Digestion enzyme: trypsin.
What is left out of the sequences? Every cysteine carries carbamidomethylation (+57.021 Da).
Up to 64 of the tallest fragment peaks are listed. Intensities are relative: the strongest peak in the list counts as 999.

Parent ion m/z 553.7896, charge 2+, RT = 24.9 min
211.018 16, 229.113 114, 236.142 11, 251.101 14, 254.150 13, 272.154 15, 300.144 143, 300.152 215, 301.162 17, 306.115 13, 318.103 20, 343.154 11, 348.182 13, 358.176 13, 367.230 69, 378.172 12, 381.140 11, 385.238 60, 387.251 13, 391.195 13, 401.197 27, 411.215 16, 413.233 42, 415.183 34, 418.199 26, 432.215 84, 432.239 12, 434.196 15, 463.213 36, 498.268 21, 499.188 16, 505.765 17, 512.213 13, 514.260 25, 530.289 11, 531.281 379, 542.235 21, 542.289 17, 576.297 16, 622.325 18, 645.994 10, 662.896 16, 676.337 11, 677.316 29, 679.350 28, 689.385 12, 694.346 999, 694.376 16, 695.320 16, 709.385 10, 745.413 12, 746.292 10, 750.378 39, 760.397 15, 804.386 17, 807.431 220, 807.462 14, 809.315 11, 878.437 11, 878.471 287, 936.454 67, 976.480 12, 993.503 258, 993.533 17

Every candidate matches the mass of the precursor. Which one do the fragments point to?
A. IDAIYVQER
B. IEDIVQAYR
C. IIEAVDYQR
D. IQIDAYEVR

A, which is IDAIYVQER.

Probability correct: 99%
Annotation:
m/z 229.11: b2
m/z 272.15: a3
m/z 300.15: b3
m/z 385.24: a4
m/z 391.20: internal YVQ
m/z 413.23: b4
m/z 415.18: y3-NH3
m/z 432.22: y3
m/z 463.21: internal DAIY
m/z 514.26: y4-NH3
m/z 531.28: y4
m/z 576.30: b5
m/z 676.34: y5-H2O
m/z 677.32: y5-NH3
m/z 694.35: y5
m/z 807.43: y6
m/z 878.47: y7
m/z 976.48: y8-NH3
m/z 993.50: y8